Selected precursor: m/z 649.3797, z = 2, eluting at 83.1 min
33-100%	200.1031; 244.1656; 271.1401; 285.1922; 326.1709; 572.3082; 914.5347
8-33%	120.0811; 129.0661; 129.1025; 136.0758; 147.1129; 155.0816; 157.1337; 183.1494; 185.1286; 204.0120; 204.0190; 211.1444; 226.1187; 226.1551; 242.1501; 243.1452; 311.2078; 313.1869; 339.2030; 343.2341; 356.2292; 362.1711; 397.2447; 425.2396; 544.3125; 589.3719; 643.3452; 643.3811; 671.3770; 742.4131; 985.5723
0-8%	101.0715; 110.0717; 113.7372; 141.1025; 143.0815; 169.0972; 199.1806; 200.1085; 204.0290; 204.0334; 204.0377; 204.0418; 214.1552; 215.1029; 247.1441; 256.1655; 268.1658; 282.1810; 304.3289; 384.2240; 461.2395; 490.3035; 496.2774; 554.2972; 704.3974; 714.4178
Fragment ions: 147.1129 -> y1, 244.1656 -> y2, 343.2341 -> y3, 490.3035 -> y4, 589.3719 -> y5, 704.3974 -> y6, 914.5347 -> y8, 985.5723 -> y9, 129.0661 -> b2, 200.1031 -> b3, 313.1869 -> b4, 384.2240 -> b5, 129.1025 -> y1-H2O, 226.1551 -> y2-H2O, 101.0715 -> a2, 285.1922 -> a4, 356.2292 -> a5, 242.1501 -> int. GAI, 256.1655 -> int. AIA, 282.1810 -> int. IAP, 326.1709 -> int. PID, 362.1711 -> int. DVF, 425.2396 -> int. PIDV, 461.2395 -> int. DVFV, 572.3082 -> int. PIDVF, 671.3770 -> int. PIDVFV, 120.0811 -> Imm-F
Proposed sequence: AGAIAPIDVFVPK
Reliability: very strong
Runners-up: -
PTMs: none; Bonds covered: 10 of 12; Measured neutral mass: 1296.745 Da; Order not shown by the fragments: A1-G2, P6-I7

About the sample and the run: Peptides were produced with trypsin as the protease. The instrument in this experiment was Q Exactive.